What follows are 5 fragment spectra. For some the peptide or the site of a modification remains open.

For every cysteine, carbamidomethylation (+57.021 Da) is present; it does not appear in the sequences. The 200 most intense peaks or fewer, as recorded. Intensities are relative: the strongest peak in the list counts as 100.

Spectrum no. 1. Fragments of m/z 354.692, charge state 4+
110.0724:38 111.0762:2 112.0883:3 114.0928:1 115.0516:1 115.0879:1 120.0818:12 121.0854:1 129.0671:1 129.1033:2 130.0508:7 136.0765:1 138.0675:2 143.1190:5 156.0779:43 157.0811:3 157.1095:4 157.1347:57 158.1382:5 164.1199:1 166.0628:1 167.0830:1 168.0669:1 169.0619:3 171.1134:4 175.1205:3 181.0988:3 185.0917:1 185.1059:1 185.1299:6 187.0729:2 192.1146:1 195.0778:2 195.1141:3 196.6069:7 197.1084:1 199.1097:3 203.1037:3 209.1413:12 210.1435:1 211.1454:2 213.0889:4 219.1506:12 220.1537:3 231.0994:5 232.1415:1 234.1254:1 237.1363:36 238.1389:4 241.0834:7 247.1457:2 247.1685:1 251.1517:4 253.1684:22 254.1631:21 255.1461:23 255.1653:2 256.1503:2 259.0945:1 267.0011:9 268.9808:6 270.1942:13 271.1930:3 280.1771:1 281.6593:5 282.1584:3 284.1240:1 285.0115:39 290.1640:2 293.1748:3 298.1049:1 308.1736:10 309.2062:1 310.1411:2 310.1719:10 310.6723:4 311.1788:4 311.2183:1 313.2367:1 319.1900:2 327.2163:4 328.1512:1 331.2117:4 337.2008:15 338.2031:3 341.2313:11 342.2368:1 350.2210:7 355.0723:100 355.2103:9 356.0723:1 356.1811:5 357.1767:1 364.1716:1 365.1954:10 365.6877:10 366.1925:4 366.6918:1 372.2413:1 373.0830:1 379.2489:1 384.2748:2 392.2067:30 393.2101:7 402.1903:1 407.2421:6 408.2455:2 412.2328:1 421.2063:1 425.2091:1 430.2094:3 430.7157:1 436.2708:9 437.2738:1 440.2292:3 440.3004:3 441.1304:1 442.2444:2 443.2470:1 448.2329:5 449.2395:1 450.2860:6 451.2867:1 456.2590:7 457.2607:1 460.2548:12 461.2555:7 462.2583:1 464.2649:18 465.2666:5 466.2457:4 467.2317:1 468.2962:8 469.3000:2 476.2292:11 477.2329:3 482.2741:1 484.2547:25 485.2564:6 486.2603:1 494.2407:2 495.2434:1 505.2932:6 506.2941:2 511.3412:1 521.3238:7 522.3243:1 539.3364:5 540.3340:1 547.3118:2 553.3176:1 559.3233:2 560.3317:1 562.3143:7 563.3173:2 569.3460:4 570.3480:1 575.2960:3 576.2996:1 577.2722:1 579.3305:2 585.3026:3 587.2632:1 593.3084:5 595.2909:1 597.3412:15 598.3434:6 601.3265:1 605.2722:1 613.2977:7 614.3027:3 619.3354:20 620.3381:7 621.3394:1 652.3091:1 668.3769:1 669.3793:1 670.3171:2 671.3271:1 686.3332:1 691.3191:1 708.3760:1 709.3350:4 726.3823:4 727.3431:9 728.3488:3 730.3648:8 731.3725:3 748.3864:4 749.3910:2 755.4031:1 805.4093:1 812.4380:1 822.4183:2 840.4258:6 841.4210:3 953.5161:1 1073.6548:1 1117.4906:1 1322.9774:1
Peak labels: 156.08 (y1 +H) | 255.15 (y2 +V) | 392.21 (y3 +H) | 196.61 (y3++) | 505.29 (y4 +L) | 562.31 (y5 +G) | 281.66 (y5++) | 619.34 (y6 +G) | 310.17 (y6++) | 748.39 (y7 +E) | 185.13 (b2 +AI) | 341.23 (b3 +R) | 539.34 (b5 +PT) | 668.38 (b6 +E) | 138.07 (y1-H2O) | 237.14 (y2-H2O) | 730.36 (y7-H2O) | 365.69 (y7-H2O++) | 430.21 (y8-H2O++) | 521.32 (b5-H2O) | 157.13 (a2) | 313.24 (a3) | 511.34 (a5) | 708.38 (precursor++) | 308.17 (internal-GLH) | 310.14 (internal-PTE-H2O) | 328.15 (internal-PTE) | 337.20 (internal-RPT-H2O) | 350.22 (internal-LHV) | 355.21 (internal-RPT) | 357.18 (internal-EGGL) | 365.20 (internal-GGLH) | 407.24 (internal-GLHV) | 468.30 (internal-IRPT) | 484.25 (internal-RPTE) | 110.07 (immonium H) | 112.09 (immonium R-NH3) | 111.08 (immonium H M+1) | 157.08 (y1 M+1) | 158.14 (a2 M+1) | 197.11 (y3++ M+1) | 238.14 (y2-H2O M+1) | 256.15 (y2 M+1) | 282.16 (y5++ M+1) | 310.67 (y6++ M+1) | 338.20 (internal-RPT-H2O M+1) | 342.24 (b3 M+1) | 366.19 (y7-H2O++ M+1) | 366.69 (y7-H2O++ M+2) | 393.21 (y3 M+1) | 408.25 (internal-GLHV M+1) | 469.30 (internal-IRPT M+1) | 485.26 (internal-RPTE M+1) | 486.26 (internal-RPTE M+2) | 506.29 (y4 M+1) | 522.32 (b5-H2O M+1) | 563.32 (y5 M+1) | 620.34 (y6 M+1) | 621.34 (y6 M+2) | 669.38 (b6 M+1) | 731.37 (y7-H2O M+1) | 749.39 (y7 M+1)
Candidate: AIRPTEEGGLHVH
Estimated confidence: 99%
Intensity explained: 46% | Bond coverage: 10 of 12

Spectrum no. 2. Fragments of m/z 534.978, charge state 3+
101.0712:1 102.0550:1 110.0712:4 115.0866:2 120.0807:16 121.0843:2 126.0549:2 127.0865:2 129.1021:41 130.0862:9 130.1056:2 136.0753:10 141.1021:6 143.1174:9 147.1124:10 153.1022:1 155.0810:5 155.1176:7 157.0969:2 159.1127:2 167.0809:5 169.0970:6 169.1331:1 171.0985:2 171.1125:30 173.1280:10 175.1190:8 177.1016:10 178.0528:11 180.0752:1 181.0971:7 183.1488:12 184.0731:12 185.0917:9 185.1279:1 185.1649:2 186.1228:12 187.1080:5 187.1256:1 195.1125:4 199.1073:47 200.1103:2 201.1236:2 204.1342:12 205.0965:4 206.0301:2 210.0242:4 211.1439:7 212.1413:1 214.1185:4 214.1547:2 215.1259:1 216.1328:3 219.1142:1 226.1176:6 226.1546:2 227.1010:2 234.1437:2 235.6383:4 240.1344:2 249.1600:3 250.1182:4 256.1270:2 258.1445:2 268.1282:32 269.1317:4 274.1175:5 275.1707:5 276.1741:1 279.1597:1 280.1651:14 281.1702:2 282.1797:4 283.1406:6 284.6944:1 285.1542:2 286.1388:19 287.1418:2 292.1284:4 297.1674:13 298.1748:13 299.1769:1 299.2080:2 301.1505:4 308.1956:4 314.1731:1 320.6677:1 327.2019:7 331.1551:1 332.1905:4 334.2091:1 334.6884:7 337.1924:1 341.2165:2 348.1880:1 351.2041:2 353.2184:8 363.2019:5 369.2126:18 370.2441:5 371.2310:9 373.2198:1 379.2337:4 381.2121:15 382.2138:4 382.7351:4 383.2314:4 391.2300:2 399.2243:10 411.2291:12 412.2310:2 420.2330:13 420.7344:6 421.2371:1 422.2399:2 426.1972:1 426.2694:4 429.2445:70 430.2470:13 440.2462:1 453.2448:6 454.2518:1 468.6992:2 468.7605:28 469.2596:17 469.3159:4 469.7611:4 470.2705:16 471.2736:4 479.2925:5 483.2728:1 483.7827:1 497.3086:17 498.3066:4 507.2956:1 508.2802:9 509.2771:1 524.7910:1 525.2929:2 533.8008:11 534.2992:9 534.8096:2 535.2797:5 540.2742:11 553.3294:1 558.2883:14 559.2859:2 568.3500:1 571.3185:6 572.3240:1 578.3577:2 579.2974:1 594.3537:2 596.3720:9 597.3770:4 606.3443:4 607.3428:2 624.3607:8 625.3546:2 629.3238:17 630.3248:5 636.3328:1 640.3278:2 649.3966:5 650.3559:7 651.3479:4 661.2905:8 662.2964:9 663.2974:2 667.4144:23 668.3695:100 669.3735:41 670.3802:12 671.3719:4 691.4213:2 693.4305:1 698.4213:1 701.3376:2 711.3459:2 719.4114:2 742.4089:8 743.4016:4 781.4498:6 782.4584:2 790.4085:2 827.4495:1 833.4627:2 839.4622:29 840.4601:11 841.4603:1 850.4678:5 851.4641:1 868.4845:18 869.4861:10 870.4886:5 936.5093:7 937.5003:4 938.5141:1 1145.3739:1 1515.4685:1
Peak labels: 147.11 (y1 +K) | 204.13 (y2 +G) | 275.17 (y3 +A) | 332.19 (y4 +G) | 429.24 (y5 +P) | 215.13 (y5++) | 558.29 (y6 +E) | 629.32 (y7 +A) | 742.41 (y8 +L) | 839.46 (y9 +P) | 420.23 (y9++) | 936.51 (y10 +P) | 468.76 (y10++) | 171.11 (b2 +AV) | 299.21 (b3 +K) | 497.31 (b5 +PT) | 249.16 (b5++) | 596.37 (b6 +V) | 667.41 (b7 +A) | 334.21 (b7++) | 382.74 (b8++ +P) | 129.10 (y1-H2O) | 130.09 (y1-NH3) | 186.12 (y2-H2O) | 187.11 (y2-NH3) | 258.14 (y3-NH3) | 540.27 (y6-H2O) | 411.23 (y9-H2O++) | 153.10 (b2-H2O) | 282.18 (b3-NH3) | 141.10 (b3-H2O++) | 379.23 (b4-NH3) | 479.29 (b5-H2O) | 578.36 (b6-H2O) | 649.40 (b7-H2O) | 143.12 (a2) | 469.32 (a5) | 226.12 (internal-PGA) | 280.17 (internal-PTV-H2O) | 283.14 (internal-PGAG) | 298.17 (internal-PTV) | 308.20 (internal-PPL) | 314.17 (internal-LAE) | 327.20 (internal-KPT) | 369.21 (internal-PTVA) | 426.27 (internal-VKPT) | 102.06 (immonium E) | 130.11 (y1-H2O M+1) | 187.13 (y2-H2O M+1) | 276.17 (y3 M+1) | 281.17 (internal-PTV-H2O M+1) | 299.18 (internal-PTV M+1) | 420.73 (y9++ M+1) | 421.24 (y9++ M+2) | 430.25 (y5 M+1) | 469.26 (y10++ M+1) | 469.76 (y10++ M+2) | 597.38 (b6 M+1) | 630.32 (y7 M+1) | 840.46 (y9 M+1) | 841.46 (y9 M+2)
Candidate: AVKPTVAPPLAEPGAGK
Estimated confidence: 99%
Intensity explained: 43% | Bond coverage: 14 of 16

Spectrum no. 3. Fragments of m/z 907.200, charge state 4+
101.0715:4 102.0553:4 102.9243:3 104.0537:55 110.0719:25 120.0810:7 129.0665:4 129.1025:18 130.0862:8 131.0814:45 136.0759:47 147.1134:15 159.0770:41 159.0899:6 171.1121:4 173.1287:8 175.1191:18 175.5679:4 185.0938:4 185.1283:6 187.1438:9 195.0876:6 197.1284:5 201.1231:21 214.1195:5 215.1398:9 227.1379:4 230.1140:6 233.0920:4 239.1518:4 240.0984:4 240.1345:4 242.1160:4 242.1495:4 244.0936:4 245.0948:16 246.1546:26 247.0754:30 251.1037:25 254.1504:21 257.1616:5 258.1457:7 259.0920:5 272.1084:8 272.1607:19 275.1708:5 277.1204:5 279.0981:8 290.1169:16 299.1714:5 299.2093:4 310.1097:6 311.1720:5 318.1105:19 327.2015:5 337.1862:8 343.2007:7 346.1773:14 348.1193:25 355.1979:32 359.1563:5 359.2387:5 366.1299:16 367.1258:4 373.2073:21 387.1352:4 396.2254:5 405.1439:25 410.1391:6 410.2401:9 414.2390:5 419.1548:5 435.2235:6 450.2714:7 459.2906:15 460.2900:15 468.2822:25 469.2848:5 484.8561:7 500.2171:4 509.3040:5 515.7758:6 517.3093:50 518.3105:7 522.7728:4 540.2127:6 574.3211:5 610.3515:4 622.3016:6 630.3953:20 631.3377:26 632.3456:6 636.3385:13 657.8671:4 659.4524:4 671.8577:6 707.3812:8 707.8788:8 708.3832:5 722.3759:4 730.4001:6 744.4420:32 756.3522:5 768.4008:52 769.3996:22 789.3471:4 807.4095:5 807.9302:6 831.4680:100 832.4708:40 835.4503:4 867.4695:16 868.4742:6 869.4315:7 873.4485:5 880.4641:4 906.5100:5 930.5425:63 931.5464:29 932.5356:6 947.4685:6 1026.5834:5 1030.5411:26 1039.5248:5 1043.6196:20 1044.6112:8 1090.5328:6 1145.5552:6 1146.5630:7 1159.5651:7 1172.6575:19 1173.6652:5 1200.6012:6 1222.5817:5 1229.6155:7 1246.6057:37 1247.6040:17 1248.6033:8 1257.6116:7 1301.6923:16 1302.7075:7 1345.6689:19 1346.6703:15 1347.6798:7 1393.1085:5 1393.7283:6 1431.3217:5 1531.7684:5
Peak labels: 147.11 (y1 +K) | 275.17 (y2 +Q) | 459.29 (y4 +AL) | 574.32 (y5 +D) | 631.34 (y6 +G) | 768.40 (y7 +H) | 867.47 (y8 +V) | 1030.54 (y9 +Y) | 515.78 (y9++) | 1145.56 (y10 +D) | 1246.61 (y11 +T) | 1345.67 (y12 +V) | 1159.57 (y21++) | 159.08 (b2 +SA) | 290.12 (b3 +M) | 405.14 (b4 +D) | 129.10 (y1-H2O) | 130.09 (y1-NH3) | 257.16 (y2-H2O) | 258.15 (y2-NH3) | 807.41 (y15-NH3++) | 1257.61 (y23-H2O++) | 272.11 (b3-H2O) | 387.14 (b4-H2O) | 131.08 (a2) | 214.12 (internal-AAA) | 244.09 (internal-GDA) | 254.15 (internal-SLA-H2O) | 272.16 (internal-SLA) | 318.11 (internal-AMD) | 327.20 (internal-LAAA) | 348.12 (internal-DYS-H2O) | 366.13 (internal-DYS) | 410.14 (internal-MDY) | 435.22 (internal-YSLA) | 101.07 (immonium Q) | 104.05 (immonium M) | 110.07 (immonium H) | 136.08 (immonium Y) | 159.09 (immonium W) | 632.35 (y6 M+1) | 769.40 (y7 M+1) | 868.47 (y8 M+1) | 1146.56 (y10 M+1) | 1247.60 (y11 M+1) | 1248.60 (y11 M+2) | 1346.67 (y12 M+1) | 1347.68 (y12 M+2)
Candidate: SAMDYSLAAALTLHGHWGLGQ[Deamidated]VVTDYVHGDALQK
Estimated confidence: 55%
Runners-up: SAMDYSLAAALTLHGHWGLGQVVTDYVHGDALQK with an M+1 precursor (35%)
Either deamidation, or the instrument picked a heavier isotope.

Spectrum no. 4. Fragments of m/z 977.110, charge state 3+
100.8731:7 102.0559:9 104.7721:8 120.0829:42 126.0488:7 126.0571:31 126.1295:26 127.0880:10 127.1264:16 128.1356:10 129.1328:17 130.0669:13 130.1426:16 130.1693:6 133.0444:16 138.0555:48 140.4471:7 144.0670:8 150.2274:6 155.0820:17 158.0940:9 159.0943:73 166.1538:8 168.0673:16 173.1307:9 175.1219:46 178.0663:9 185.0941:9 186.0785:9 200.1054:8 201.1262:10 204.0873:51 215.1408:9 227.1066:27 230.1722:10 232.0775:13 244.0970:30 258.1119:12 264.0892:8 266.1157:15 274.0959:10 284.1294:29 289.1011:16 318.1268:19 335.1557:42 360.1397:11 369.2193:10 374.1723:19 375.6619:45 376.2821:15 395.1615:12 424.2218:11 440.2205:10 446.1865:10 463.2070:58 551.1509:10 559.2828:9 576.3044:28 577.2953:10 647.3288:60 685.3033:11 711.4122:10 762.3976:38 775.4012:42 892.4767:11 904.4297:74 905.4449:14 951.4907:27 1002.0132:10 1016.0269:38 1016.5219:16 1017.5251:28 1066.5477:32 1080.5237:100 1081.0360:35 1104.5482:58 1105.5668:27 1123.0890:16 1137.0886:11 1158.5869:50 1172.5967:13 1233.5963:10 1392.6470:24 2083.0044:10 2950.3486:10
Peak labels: 175.12 (y1 +R) | 335.16 (y2 +C) | 463.21 (y3 +Q) | 576.30 (y4 +L) | 647.33 (y5 +A) | 775.40 (y6 +Q) | 904.43 (y7 +E) | 1017.53 (y8 +L) | 1104.55 (y9 +S) | 1392.65 (y11 +CQ) | 158.09 (y1-NH3) | 318.13 (y2-NH3) | 446.19 (y3-NH3) | 185.09 (b2-H2O) | 374.17 (internal-PEF) | 102.06 (immonium E) | 120.08 (immonium F) | 133.04 (immonium C(cam)) | 159.09 (immonium W)
Candidate: TTSSLACAQGPEFWCQSLEQALQCR with an M+1 precursor
Estimated confidence: 85%
Runners-up: other (15%)
Intensity explained: 36% | Bond coverage: 10 of 24

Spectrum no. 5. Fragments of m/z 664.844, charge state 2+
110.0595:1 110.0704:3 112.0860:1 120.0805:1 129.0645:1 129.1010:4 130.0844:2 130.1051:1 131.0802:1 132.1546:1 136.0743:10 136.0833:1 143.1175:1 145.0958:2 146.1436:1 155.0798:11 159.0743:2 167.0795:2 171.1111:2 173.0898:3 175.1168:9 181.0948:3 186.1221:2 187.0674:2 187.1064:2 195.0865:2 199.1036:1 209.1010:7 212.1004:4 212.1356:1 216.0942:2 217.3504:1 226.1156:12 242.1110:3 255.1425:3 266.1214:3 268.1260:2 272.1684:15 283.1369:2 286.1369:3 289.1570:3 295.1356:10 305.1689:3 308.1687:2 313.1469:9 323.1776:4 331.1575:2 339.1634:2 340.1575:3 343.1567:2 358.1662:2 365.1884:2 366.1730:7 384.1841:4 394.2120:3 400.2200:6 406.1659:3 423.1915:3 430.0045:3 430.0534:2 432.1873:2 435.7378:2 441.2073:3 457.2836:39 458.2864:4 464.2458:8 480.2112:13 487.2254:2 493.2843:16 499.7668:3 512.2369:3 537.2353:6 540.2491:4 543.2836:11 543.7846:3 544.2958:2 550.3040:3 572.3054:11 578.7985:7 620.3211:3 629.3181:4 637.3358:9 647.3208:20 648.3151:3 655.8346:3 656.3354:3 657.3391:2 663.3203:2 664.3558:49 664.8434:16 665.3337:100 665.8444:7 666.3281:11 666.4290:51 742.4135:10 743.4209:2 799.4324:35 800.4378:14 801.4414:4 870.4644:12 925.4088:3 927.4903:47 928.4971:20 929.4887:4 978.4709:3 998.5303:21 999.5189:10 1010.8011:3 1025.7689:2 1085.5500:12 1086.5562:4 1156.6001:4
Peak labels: 175.12 (y1 +R) | 272.17 (y2 +P) | 457.28 (y4 +GK) | 572.31 (y5 +D) | 742.41 (y7 +GI) | 799.43 (y8 +G) | 400.22 (y8++) | 870.46 (y9 +A) | 435.74 (y9++) | 927.49 (y10 +G) | 464.25 (y10++) | 998.53 (y11 +A) | 499.77 (y11++) | 1085.55 (y12 +S) | 543.28 (y12++) | 1156.60 (y13 +A) | 578.80 (y13++) | 629.32 (y14++ +T) | 173.09 (b2 +AT) | 331.16 (b4 +AS) | 255.14 (y2-NH3) | 620.32 (y14-H2O++) | 155.08 (b2-H2O) | 226.12 (b3-H2O) | 313.15 (b4-H2O) | 384.18 (b5-H2O) | 441.21 (b6-H2O) | 512.24 (b7-H2O) | 145.10 (a2) | 655.83 (precursor-H2O++) | 664.84 (precursor++) | 129.06 (internal-AG) | 131.08 (internal-AS-CO) | 143.12 (internal-GI-CO) | 159.07 (internal-AS) | 171.11 (internal-GI) | 186.12 (internal-GK) | 216.09 (internal-SAG) | 286.14 (internal-GID) | 343.16 (internal-GGID) | 112.09 (immonium R-NH3) | 458.29 (y4 M+1) | 543.78 (y12++ M+1) | 656.34 (precursor-H2O++ M+1) | 743.42 (y7 M+1) | 800.44 (y8 M+1) | 801.44 (y8 M+2) | 928.50 (y10 M+1) | 1086.56 (y12 M+1)
Candidate: ATASAGAGGIDGKPR
Estimated confidence: 99%
Intensity explained: 47% | Bond coverage: 12 of 14

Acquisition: Sample from Homo sapiens. Frag. method: HCD.